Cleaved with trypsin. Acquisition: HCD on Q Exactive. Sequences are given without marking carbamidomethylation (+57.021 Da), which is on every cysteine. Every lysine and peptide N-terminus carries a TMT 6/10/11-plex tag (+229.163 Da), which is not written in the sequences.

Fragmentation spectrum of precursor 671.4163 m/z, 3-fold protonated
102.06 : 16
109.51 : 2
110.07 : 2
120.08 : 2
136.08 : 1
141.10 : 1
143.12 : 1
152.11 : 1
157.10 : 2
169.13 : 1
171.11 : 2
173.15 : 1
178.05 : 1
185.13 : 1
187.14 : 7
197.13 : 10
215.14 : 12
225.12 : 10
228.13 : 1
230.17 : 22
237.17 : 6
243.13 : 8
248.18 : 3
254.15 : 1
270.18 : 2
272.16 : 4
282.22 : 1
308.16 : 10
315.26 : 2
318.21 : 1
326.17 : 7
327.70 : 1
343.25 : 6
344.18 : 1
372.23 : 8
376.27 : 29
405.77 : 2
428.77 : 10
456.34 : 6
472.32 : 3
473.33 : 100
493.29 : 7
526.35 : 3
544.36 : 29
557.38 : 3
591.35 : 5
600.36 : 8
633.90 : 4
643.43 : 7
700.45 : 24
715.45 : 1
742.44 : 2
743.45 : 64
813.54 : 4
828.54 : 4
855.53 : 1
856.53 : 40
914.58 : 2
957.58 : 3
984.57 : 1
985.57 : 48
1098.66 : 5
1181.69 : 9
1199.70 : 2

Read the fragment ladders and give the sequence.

Precursor m/z 671.4163, charge 3+, neutral mass 2011.227 Da.

y ladder from the C-terminus, baseline water + proton = 19.018:
y1 376.27: +357.25 = K(+229.16)
y2 473.33: +97.06 = P
y3 544.36: +71.03 = A
y4 643.43: +99.07 = V
y5 700.45: +57.02 = G
y6 813.54: +113.09 = L/I
y7 914.58: +101.04 = T
The whole peptide (MH+) lies 1097.65 above the last y ion, matching an unresolved gap

b series from the N-terminal end, starting value H+ (1.007):
b1 343.25: +342.24 = L/I with the terminal +229.16
b2 456.34: +113.09 = L/I
b3 557.38: +101.04 = T
b ion 743.45: +186.07 = a gap that may be W, or A + D, or E + G (this step gives no order)
b ion 856.53: +113.08 = L/I
b ion 985.57: +129.04 = E
b ion 1098.66: +113.09 = L/I
b ion 1199.70: +101.04 = T

These steps get as far as LLT[gap 186.07]LELTLGVAPK, leaving the gaps open. L = Leu or Ile.

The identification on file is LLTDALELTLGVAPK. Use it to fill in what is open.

Gap 186.07 -> DA (186.064)
The peptide's calculated mass is 2011.233 Da.

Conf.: 0.99
Fragment assignments:
* 102.06 = imm. E
* 143.12 = int. LG-CO
* 157.10 = int. GV
* 171.11 = int. LG
* 185.13 = int. AL
* 187.14 = int. LT-CO
* 197.13 = int. LT-H2O
* 215.14 = int. LT
* 225.12 = int. LE-H2O
* 228.13 = int. GVA
* 230.17 = whole tag
* 237.17 = y2 2+
* 243.13 = int. LE
* 254.15 = int. TLG-H2O
* 270.18 = int. LGV
* 272.16 = int. TLG
* 315.26 = a1
* 326.17 = int. ELT-H2O
* 343.25 = b1
* 344.18 = int. ELT
* 376.27 = y1
* 456.34 = b2
* 473.33 = y2
* 526.35 = y3-H2O
* 544.36 = y3
* 557.38 = b3
* 643.43 = y4
* 700.45 = y5
* 715.45 = a5
* 743.45 = b5
* 813.54 = y6
* 828.54 = a6
* 856.53 = b6
* 914.58 = y7
* 957.58 = a7
* 985.57 = b7
* 1098.66 = b8
* 1181.69 = b9-H2O
* 1199.70 = b9